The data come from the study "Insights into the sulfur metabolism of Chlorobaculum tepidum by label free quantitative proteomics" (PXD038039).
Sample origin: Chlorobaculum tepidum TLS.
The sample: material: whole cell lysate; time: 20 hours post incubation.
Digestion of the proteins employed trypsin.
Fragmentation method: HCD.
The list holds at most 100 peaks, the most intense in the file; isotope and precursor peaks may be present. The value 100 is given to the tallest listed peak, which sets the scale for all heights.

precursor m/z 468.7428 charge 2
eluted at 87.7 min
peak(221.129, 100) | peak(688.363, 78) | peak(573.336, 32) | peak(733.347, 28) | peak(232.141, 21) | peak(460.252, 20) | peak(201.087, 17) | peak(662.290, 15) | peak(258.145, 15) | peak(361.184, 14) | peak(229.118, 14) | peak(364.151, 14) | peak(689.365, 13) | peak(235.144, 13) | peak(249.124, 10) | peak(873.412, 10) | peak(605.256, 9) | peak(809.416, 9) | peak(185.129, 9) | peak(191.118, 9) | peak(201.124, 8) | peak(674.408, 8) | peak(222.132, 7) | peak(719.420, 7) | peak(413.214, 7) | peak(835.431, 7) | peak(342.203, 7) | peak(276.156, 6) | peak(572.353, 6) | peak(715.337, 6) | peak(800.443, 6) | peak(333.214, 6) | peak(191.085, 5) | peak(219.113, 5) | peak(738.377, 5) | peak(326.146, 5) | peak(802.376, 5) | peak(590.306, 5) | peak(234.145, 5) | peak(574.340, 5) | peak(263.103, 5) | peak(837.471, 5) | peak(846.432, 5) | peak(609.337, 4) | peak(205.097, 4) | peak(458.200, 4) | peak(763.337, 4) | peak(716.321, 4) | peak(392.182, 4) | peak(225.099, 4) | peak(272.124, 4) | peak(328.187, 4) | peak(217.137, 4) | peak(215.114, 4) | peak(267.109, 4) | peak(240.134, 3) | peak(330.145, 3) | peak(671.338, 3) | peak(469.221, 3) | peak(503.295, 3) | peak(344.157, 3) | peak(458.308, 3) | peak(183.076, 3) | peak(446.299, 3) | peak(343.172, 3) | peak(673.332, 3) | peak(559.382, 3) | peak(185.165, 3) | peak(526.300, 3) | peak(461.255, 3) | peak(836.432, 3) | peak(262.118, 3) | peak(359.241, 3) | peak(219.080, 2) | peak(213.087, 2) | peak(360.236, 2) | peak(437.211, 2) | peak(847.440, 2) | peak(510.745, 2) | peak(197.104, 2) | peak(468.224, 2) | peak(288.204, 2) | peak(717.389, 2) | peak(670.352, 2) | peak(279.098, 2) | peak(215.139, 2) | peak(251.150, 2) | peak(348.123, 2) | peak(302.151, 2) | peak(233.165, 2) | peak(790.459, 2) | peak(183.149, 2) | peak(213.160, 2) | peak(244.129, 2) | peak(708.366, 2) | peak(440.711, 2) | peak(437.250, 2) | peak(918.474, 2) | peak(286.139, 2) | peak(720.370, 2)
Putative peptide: TFDLVEGR 99%
Calculated mass: 935.4712 Da; Precursor error: -0.2 ppm; Bond coverage: 6 of 7; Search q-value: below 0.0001; Protein match: Type III restriction enzyme, res subunit (CT1730, Q8KBQ4); Protein positions: 30-37; Order not fixed by the main ion series: G7-R8
Peak annotations: int LV-CO 185.165; int DL-CO 201.124; int LV 213.160; y2-NH3 215.114; a2 221.129; a2 iso1 222.132; int DL 229.118; y2 232.141; b2 249.124; int FD 263.103; int VEG 286.139; int DLV 328.187; int LVE 342.203; y3-H2O 343.172; y3-NH3 344.157; y3 361.184; b3 364.151; y4 460.252; y4 iso1 461.255; y5 573.336; y5 iso1 574.340; y6-H2O 670.352; y6-NH3 671.338; y6 688.363; y6 iso1 689.365; y7 835.431; y7 iso1 836.432